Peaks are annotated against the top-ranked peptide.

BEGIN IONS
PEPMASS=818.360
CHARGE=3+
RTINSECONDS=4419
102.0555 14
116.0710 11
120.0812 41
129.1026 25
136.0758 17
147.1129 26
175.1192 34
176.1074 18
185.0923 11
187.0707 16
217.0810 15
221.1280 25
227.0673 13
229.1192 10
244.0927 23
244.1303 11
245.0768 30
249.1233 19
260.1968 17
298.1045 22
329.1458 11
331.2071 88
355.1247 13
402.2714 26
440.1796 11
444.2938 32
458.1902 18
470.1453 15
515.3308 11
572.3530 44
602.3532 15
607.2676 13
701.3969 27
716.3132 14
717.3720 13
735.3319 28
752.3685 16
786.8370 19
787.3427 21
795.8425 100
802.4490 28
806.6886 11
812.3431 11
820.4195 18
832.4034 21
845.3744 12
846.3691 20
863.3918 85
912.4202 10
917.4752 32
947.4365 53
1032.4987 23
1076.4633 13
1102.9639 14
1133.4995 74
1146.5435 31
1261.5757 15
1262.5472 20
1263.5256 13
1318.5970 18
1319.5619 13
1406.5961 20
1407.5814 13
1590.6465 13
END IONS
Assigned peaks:
147.1129 y_1
260.1968 y_2
402.2714 y_4
602.3532 y_6
717.3720 y_7
832.4034 y_8
947.4365 y_9
1076.4633 y_10
1133.4995 y_11
1262.5472 y_12
1406.5961 y_14
795.8425 y_16++
1102.9639 y_21++
249.1233 b_2
607.2676 b_5
735.3319 b_6
863.3918 b_7
129.1026 y_1-H2O
786.8370 y_16-H2O++
787.3427 y_16-NH3++
845.3744 b_7-H2O
846.3691 b_7-NH3
221.1280 a_2
812.3431 prec-H2O+++
185.0923 PS internal
187.0707 EG internal
217.0810 TD internal
227.0673 ED-H2O internal
244.0927 DQ internal
244.1303 DK internal
245.0768 ED internal
329.1458 PSGS internal
458.1902 PSGSE internal
102.0555 E immonium
120.0812 F immonium
Top candidate: FTDKDQQPSGSEGEDDDAEAALK - secure, 99%
Molecular formula: C100H153N27O45; Calculated mass: 2452.0514 Da; From protein: THUMP domain-containing protein 1 (THUMPD1, Q9NXG2); Order taken from the database: F1-T2, D3-D5, P8-S9, G10-S11, A18-E19

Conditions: Sample from Homo sapiens. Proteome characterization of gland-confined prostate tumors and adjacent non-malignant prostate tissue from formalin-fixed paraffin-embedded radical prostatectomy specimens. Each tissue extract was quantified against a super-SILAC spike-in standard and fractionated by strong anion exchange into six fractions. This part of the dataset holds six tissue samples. Conditions of this sample: material: FFPE prostate tissue; extract: whole cell protein extract; method: super-SILAC spike-in, SAX fractionation, Q Exactive. Proteolysis was carried out with trypsin. Fragmentation type: HCD.